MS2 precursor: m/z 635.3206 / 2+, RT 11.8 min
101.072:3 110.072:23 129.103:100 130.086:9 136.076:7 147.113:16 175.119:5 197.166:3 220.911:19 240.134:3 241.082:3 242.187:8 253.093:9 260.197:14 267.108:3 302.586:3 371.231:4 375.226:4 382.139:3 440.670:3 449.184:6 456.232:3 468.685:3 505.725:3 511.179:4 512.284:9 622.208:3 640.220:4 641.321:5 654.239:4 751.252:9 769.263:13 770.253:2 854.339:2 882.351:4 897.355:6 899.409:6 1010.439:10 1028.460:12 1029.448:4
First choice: LKEEEEHDIK [99%]
Mods: none | Error: +1.4 ppm | Explained intensity: 65% | Bond coverage: 7 of 9 | Species: Plasmodium falciparum | Precursor neutral mass: 1268.627 Da
Marked peaks: immonium H 110.072, y1-H2O 129.103, y1-NH3 130.086, y1 147.113, b2 242.187, y2 260.197, b3 371.231, y3 375.226, internal EHD 382.139, b8++ 505.725, internal EEHD 511.179, y4 512.284, y5 641.321, y7 899.409, b8 1010.439, y8 1028.460

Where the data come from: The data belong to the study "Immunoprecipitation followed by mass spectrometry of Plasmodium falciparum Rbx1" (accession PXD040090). The sample analysed here came from Plasmodium falciparum 3D7. Experimental condition: genotype: episomal PfRbx1-myc expression; treatment: Myc-Trap immunoprecipitation; extract: anti-Myc immunoprecipitate eluate. Digestion: trypsin. Acquisition details: instrument Q Exactive HF, fragmentation HCD.